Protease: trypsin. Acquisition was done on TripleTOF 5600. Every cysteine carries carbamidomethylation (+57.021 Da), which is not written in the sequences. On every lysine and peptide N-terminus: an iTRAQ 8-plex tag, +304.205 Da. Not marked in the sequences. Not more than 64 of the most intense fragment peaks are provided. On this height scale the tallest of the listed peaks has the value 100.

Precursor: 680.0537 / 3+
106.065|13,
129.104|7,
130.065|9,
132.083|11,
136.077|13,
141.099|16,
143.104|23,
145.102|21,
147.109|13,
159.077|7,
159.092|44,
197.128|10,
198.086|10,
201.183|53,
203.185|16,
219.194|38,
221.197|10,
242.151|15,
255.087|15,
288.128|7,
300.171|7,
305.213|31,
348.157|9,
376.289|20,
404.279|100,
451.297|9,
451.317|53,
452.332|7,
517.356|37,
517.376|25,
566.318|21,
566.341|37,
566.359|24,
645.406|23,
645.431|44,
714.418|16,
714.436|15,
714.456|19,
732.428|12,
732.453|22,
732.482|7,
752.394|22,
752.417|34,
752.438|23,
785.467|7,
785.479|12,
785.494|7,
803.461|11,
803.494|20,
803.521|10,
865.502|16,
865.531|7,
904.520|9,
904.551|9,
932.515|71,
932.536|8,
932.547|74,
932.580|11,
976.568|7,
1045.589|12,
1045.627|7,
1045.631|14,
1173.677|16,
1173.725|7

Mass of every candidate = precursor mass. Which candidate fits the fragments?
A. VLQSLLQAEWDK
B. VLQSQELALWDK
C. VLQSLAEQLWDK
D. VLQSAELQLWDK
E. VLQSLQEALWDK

Answer: D
b and y ions with a match: 7 for A, 9 for B, 10 for C, 12 for D and 9 for E.

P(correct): 99%
Peak annotations: 159.092 (immonium W) | 305.213 (intact tag) | 376.289 (a1) | 404.279 (b1) | 451.317 (y1) | 517.356 (b2) | 566.341 (y2) | 645.431 (b3) | 714.436 (b4-H2O) | 732.453 (b4) | 752.417 (y3) | 785.479 (b5-H2O) | 803.494 (b5) | 865.502 (y4) | 932.536 (b6) | 1045.627 (b7) | 1173.677 (b8)